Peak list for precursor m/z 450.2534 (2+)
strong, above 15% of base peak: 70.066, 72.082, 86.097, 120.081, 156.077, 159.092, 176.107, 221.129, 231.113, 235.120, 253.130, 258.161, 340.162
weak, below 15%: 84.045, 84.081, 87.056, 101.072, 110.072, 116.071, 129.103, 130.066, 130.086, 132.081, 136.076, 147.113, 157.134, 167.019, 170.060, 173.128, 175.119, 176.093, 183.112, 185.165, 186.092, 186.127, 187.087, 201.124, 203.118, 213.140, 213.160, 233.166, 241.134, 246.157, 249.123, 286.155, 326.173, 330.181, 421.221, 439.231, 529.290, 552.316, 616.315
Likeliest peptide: FTVLVSPH (confidence 99%)
Modified residues: none
Theoretical neutral mass: 898.4913 Da
Mass error: +1.1 ppm
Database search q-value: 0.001
Neutral mass: 898.492 Da
Labelled peaks: 70.07 [P immonium]; 72.08 [V immonium]; 86.10 [L/I immonium]; 110.07 [H immonium]; 120.08 [F immonium]; 156.08 [y1]; 173.13 [int TV-CO]; 183.11 [int TV-H2O]; 185.17 [int VL-CO]; 201.12 [int TV]; 213.16 [int VL]; 221.13 [a2]; 231.11 [b2-H2O]; 235.12 [y2-H2O]; 249.12 [b2]; 253.13 [y2]; 330.18 [b3-H2O]; 340.16 [y3]; 421.22 [y4-H2O]; 439.23 [y4]; 552.32 [y5]

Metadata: Protease: trypsin. Analysis was carried out on Q Exactive.